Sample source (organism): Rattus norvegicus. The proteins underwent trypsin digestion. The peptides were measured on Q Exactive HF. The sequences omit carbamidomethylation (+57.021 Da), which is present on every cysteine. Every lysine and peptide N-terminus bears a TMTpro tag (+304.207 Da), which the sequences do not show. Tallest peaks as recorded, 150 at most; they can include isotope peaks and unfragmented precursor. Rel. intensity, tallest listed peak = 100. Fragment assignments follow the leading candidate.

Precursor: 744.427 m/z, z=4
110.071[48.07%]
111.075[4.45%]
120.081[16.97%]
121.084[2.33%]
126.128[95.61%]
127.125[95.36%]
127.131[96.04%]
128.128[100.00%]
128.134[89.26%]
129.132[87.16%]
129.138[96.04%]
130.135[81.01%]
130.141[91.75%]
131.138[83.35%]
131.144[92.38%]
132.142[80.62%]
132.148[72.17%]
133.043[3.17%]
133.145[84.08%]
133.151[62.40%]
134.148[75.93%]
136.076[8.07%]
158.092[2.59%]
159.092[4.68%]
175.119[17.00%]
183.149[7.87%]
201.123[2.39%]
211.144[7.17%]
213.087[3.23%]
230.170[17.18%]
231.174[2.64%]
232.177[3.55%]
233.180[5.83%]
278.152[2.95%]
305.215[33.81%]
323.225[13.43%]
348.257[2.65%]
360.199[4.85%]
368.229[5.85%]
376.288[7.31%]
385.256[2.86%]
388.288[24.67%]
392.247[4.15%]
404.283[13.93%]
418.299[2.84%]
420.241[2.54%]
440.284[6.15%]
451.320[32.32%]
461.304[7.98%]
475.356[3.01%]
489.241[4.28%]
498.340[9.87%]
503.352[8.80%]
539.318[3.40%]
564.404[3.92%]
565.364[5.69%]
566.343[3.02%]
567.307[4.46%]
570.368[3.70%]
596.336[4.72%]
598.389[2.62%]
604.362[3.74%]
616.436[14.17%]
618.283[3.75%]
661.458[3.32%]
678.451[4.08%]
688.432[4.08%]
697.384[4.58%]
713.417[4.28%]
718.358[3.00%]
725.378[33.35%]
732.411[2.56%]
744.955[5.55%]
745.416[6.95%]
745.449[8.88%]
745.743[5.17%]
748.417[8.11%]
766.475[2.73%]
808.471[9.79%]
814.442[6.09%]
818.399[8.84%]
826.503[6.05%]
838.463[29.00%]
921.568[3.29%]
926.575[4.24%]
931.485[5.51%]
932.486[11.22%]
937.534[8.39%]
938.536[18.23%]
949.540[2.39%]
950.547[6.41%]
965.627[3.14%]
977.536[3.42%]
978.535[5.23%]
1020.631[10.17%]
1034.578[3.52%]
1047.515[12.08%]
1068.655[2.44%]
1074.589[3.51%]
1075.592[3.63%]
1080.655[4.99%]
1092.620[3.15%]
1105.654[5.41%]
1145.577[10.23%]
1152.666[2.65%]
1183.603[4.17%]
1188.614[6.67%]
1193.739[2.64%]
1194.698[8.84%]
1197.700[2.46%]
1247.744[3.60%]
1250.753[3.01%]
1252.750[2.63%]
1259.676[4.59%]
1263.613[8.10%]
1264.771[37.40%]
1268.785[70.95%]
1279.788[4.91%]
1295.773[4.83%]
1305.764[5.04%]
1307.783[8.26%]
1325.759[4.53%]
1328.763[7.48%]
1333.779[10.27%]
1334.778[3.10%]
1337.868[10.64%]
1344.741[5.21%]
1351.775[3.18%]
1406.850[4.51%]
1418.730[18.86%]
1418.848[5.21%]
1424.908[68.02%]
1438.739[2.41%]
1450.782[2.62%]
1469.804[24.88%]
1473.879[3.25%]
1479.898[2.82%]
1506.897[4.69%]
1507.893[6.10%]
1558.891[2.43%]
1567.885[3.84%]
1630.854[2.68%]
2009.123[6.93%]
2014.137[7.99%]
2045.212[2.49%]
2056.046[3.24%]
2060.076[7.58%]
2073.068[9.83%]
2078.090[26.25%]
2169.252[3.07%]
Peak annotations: 128.128 -> reporter; 127.131 -> reporter; 129.138 -> reporter; 126.128 -> reporter; 127.125 -> reporter; 131.144 -> reporter; 130.141 -> reporter; 128.134 -> reporter; 129.132 -> reporter; 133.145 -> reporter; 131.138 -> reporter; 130.135 -> reporter; 132.142 -> reporter; 134.148 -> reporter; 132.148 -> reporter; 133.151 -> reporter; 110.071 -> H immonium; 305.215 -> whole tag; 725.378 -> b4; 838.463 -> b5; 175.119 -> y1; 120.081 -> F immonium; 1145.577 -> y10; 818.399 -> y7; 937.534 -> b6; 1507.893 -> b8 M+1; 931.485 -> y8; 360.199 -> y3; 596.336 -> b3; 1506.897 -> b8; 697.384 -> a4; 111.075 -> H immonium M+1; 489.241 -> y4; 392.247 -> b1; 618.283 -> y5; 1075.592 -> b7 M+1; 1074.589 -> b7; 539.318 -> b2; 1450.782 -> y13-H2O; 158.092 -> y1-NH3; 121.084 -> F immonium M+1
Best candidate: SFGELVHKPLLVDLTVEEGQR [99%]
Matched intensity: 66%
Cleavages seen: 15 of 20
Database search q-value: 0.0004
Protein match: non-specific serine/threonine protein kinase (Map4k4, A0A0G2K7W4)
Order not shown by the fragments: P9-L11, V12-D13, T15-V16, G19-Q20